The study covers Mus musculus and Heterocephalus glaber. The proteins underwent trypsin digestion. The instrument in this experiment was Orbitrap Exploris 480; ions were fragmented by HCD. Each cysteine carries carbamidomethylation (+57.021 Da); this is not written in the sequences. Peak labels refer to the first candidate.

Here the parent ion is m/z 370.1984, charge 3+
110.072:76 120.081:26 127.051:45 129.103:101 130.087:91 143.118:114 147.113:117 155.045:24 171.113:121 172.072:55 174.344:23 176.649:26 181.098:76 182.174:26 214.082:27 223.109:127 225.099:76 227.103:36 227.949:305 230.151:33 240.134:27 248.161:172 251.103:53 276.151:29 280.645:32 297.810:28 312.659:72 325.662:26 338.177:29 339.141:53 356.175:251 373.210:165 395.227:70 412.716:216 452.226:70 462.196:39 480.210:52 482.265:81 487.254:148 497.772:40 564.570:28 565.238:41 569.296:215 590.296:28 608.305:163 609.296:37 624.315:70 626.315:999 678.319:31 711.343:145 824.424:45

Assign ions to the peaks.
147.113: y1, 276.151: y2, 373.210: y3, 487.254: y4, 624.315: y5, 312.659: y5 2+, 711.343: y6, 356.175: y6 2+, 824.424: y7, 412.716: y7 2+, 497.772: y9 2+, 172.072: b2, 129.103: y1-H2O, 130.087: y1-NH3, 155.045: b2-NH3, 339.141: internal-SHN, 452.226: internal-LSHN, 110.072: H immonium

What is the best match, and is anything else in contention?
NGLLSHNPEK
Assignment confidence: 99%